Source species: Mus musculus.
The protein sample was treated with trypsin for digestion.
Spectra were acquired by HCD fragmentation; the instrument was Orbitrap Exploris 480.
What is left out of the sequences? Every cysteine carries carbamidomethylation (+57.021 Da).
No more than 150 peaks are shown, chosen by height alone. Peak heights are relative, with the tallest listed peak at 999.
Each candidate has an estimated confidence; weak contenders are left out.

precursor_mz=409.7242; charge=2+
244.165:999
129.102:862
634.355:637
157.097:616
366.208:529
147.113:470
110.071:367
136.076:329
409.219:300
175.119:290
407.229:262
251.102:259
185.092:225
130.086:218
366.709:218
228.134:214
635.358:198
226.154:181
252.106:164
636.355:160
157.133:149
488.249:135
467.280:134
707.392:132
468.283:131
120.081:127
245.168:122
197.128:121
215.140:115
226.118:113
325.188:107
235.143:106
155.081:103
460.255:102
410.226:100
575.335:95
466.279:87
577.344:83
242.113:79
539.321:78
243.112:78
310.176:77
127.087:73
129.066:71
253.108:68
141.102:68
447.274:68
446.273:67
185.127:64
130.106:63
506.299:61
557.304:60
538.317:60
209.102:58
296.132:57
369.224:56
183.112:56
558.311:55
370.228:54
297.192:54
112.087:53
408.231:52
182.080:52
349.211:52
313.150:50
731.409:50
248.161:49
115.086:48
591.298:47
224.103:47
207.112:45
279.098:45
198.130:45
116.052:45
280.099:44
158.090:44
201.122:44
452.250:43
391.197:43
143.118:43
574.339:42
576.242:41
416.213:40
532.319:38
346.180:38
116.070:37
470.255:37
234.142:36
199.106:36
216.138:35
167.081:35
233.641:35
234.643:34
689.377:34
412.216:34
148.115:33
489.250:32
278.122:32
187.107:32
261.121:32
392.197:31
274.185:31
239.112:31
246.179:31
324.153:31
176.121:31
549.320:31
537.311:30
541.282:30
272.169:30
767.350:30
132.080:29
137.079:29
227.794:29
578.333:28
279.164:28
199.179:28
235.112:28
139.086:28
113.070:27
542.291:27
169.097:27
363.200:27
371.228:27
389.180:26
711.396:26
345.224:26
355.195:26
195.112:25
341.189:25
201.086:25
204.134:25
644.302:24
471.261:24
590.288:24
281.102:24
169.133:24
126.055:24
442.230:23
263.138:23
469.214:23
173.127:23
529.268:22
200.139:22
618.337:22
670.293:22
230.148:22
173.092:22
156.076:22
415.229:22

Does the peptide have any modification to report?
No reportable modification.

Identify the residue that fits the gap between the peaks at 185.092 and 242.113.
The spacing comes out at 57.021. That corresponds to glycine (G), residue mass 57.021.

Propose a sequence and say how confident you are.
SPGAVYPK (99%)

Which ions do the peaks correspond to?
* 127.087 = internal PG-28
* 129.066 = internal GA
* 129.102 = y1-18
* 130.086 = y1-17
* 130.106 = y1-18 iso1
* 136.076 = Y immonium
* 137.079 = Y immonium iso1
* 147.113 = y1
* 148.115 = y1 iso1
* 155.081 = internal PG
* 157.097 = a2
* 167.081 = b2-18
* 185.092 = b2
* 224.103 = b3-18
* 226.118 = internal PGA
* 226.154 = y2-18
* 228.134 = internal GAV
* 235.143 = internal VY-28
* 242.113 = b3
* 244.165 = y2
* 245.168 = y2 iso1
* 261.121 = internal YP
* 263.138 = internal VY
* 313.150 = b4
* 325.188 = internal PGAV
* 366.208 = y7^2
* 366.709 = y7^2 iso1
* 391.197 = internal GAVY
* 407.229 = y3
* 408.231 = y3 iso1
* 412.216 = b5
* 488.249 = internal PGAVY
* 489.250 = internal PGAVY iso1
* 506.299 = y4
* 634.355 = y6
* 635.358 = y6 iso1
* 636.355 = y6 iso2
* 731.409 = y7

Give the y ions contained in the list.
y1, y2, y3, y4, y6 and y7.

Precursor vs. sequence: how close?
The calculated m/z equals 409.7240; accordingly, the error equals +0.5 ppm.

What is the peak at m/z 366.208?
m/z 366.208 represents y7^2, namely the last 7 residues (PGAVYPK), charge 2+.